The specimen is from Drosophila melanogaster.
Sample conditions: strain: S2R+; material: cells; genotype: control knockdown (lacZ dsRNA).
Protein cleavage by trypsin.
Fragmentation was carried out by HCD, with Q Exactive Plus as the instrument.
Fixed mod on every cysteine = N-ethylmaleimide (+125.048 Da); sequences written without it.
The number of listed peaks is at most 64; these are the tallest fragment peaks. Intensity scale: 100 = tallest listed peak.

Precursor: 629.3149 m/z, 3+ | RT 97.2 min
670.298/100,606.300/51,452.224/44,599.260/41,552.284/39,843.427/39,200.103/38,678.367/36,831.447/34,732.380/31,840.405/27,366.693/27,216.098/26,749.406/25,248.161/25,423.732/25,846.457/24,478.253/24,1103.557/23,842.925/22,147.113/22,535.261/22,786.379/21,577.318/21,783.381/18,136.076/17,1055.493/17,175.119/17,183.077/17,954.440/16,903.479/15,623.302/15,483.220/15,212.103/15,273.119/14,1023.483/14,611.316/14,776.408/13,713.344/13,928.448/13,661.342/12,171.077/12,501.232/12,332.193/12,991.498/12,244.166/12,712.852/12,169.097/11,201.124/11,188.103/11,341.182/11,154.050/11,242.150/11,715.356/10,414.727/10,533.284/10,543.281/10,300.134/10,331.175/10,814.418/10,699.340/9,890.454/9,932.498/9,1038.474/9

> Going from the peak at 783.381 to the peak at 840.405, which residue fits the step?
A difference of 57.024 is observed; it matches glycine (G), residue mass 57.021.

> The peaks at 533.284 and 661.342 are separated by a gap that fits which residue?
The observed gap, 128.058, agrees with the residue mass of glutamine (Q), 128.059.

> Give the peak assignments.
y1	175.12
y4	452.22
y5	599.26
y5^2	300.13
y6	670.30
y7	783.38
y8	840.41
y9	954.44
y10	1055.49
b2	212.10
b5	533.28
b6	661.34
b6^2	331.18
b7	732.38
b7^2	366.69
b8	831.45
b9	932.50
b11	1103.56
b11^2	552.28
y5-CH4SO	535.26
y6-CH4SO	606.30
y8-CH4SO	776.41
y9-CH4SO	890.45
y10-CH4SO	991.50
y10-NH3	1038.47
b7-NH3	715.36
b8-NH3	814.42
b11-H2O^2	543.28
int(PA)	169.10
int(TN-CO)	188.10
int(QA)	200.10
int(VT)	201.12
int(TN)	216.10
int(GLA)	242.15
int(TNG)	273.12
immonium Y	136.08

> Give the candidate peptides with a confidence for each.
NPALHQAVTNGLAM(+15.99)GGYR 99%

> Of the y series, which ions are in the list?
y1, y4, y5, y6, y7, y8, y9 and y10.

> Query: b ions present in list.
b2, b5, b6, b7, b8, b9 and b11.

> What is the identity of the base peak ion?
You are looking at y6 at m/z 670.298, which corresponds to the last 6 residues (AMGGYR), charge 1+.